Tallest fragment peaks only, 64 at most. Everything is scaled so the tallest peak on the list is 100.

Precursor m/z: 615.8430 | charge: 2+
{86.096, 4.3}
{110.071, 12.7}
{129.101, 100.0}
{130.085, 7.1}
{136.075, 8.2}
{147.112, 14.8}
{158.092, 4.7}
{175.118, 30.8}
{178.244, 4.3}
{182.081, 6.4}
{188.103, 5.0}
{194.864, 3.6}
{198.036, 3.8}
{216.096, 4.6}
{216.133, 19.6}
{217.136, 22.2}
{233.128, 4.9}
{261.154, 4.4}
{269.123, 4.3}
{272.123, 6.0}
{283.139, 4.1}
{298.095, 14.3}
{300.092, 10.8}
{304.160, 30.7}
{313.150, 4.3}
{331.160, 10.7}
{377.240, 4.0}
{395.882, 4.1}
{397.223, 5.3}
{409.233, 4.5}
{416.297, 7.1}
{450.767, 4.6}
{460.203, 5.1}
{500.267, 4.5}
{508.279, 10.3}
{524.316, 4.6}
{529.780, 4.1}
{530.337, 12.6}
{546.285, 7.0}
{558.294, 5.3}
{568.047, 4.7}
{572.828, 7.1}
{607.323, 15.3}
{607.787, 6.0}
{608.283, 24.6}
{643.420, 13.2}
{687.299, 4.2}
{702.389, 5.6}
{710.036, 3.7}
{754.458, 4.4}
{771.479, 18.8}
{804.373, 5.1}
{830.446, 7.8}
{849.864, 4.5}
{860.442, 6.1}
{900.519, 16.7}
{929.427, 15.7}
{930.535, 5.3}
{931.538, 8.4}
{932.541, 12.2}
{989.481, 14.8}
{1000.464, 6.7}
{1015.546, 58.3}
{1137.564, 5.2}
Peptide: SKDEQINKLR
Match confidence: 99%
Calculated monoisotopic mass: 1229.6728 Da
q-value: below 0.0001
Neutral mass: 1229.671 Da
Assigned peaks: immonium L/I = 86.10, y1-NH3 = 158.09, y1 = 175.12, b2 = 216.13, b3-H2O = 313.15, b3 = 331.16, y3 = 416.30, y7²⁺ = 450.77, b4 = 460.20, y8²⁺ = 508.28, y4 = 530.34, parent-NH3²⁺ = 607.32, y5 = 643.42, y6-NH3 = 754.46, y6 = 771.48, y7 = 900.52, y8 = 1015.55

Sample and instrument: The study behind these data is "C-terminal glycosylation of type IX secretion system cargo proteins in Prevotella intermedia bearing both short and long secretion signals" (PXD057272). organism=Prevotella intermedia ATCC 25611 = DSM 20706. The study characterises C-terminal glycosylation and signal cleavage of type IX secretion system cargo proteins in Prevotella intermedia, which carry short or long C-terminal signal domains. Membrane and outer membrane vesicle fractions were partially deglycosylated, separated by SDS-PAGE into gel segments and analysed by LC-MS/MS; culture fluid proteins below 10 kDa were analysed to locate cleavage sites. Recorded for this sample: strain: ATCC 25611; medium: brain-heart infusion and tryptic soy broth with hemin, vitamin K and cysteine; time: 24 h growth. The protease here was trypsin. The data come from Orbitrap Fusion Lumos.